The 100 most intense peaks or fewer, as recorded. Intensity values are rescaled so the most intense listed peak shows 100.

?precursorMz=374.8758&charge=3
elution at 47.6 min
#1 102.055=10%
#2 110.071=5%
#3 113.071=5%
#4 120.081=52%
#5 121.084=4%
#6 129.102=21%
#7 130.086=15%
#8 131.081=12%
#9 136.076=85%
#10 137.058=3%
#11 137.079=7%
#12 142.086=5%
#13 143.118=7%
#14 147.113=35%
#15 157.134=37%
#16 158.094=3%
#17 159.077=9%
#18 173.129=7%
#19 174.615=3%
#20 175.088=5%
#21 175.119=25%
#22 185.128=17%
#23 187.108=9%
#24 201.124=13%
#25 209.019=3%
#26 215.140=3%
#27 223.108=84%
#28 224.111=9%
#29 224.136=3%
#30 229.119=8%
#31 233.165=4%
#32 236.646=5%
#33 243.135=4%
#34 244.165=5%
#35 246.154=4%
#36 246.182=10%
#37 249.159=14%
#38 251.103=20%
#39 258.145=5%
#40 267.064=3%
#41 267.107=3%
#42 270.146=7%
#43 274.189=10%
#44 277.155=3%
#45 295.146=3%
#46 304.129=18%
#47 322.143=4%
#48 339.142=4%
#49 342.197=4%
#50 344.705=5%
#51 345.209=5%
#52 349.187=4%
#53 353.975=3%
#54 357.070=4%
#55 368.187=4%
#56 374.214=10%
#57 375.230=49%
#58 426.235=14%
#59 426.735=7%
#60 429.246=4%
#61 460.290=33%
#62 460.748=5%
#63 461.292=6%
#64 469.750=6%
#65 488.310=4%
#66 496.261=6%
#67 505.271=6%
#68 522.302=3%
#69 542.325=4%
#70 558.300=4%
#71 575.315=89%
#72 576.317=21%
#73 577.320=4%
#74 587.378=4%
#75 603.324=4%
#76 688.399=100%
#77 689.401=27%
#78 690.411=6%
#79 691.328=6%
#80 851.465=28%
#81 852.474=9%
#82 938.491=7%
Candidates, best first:
#1 LASYLDK(+58.01)VR (75%)
Measured neutral mass: 1121.606 Da
Annotation:
- 131.081: int(AS-CO)
- 136.076: Y immonium
- 137.079: Y immonium iso1
- 157.134: a2
- 158.094: y1-NH3
- 159.077: int(AS)
- 175.119: y1
- 185.128: b2
- 201.124: int(LD-CO)
- 223.108: int(SY-CO)
- 224.111: int(SY-CO) iso1
- 229.119: int(LD)
- 244.165: a3
- 249.159: int(YL-CO)
- 251.103: int(SY)
- 274.189: y2
- 277.155: int(YL)
- 344.705: y5++
- 426.235: y6++
- 426.735: y6++ iso1
- 460.290: y3
- 460.748: y7-H2O++
- 461.292: y3 iso1
- 469.750: y7++
- 496.261: y8-H2O++
- 505.271: y8++
- 575.315: y4
- 576.317: y4 iso1
- 577.320: y4 iso2
- 688.399: y5
- 689.401: y5 iso1
- 690.411: y5 iso2
- 851.465: y6
- 852.474: y6 iso1
- 938.491: y7

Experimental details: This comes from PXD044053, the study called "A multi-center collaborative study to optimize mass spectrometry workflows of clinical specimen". Sample source (organism): Homo sapiens. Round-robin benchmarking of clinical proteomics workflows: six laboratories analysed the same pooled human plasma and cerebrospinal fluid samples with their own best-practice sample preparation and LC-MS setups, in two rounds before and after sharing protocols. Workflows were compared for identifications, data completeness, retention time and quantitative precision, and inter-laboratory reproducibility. The sample was digested using trypsin. Fragmentation technique: HCD.